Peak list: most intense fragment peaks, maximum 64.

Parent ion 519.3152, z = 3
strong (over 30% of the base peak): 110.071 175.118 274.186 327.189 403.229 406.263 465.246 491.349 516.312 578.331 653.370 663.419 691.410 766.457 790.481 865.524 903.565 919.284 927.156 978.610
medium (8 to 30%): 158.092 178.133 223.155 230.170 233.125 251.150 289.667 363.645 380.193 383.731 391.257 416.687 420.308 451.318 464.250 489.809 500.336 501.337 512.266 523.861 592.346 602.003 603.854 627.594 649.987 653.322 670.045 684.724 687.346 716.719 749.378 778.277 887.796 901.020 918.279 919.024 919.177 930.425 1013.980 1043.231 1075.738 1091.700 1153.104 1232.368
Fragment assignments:
| m/z | ion |
|---|---|
| 110.071 | imm(H) |
| 158.092 | y1-NH3 |
| 175.118 | y1 |
| 223.155 | LH-CO internal |
| 251.150 | LH internal |
| 274.186 | y2 |
| 327.189 | y5++ |
| 380.193 | HLE internal |
| 383.731 | y6++ |
| 403.229 | y3 |
| 465.246 | b1 |
| 489.809 | y8++ |
| 516.312 | y4 |
| 578.331 | b2 |
| 653.370 | y5 |
| 663.419 | a3 |
| 691.410 | b3 |
| 766.457 | y6 |
| 790.481 | b4 |
| 865.524 | y7 |
| 903.565 | b5 |
| 978.610 | y8 |
| 1091.700 | y9 |
Rank 1: (+304.21)-C(+57.02)LLVLHLEVR
Posterior probability: 0.99
Next best: nothing close
Mods: a TMTpro tag on the N-terminus and carbamidomethylation on C1 | Chemical formula: C64[13C]7H123N17[15N]2O17S | Calculated monoisotopic mass: 1554.9241 Da | Error: -0.2 ppm | Matched intensity: 56% | Bonds covered: 9 of 9 | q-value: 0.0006 | From protein: Exocyst complex component 4 (EXOC4, Q96A65) | Location: 774-783 | Neutral mass: 1554.924 Da | Order taken from the database: none

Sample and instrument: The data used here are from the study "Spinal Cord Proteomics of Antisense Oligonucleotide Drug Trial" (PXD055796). The sample derives from Homo sapiens. The digesting enzyme was trypsin. Precursors were fragmented using HCD; instrument: Orbitrap Astral.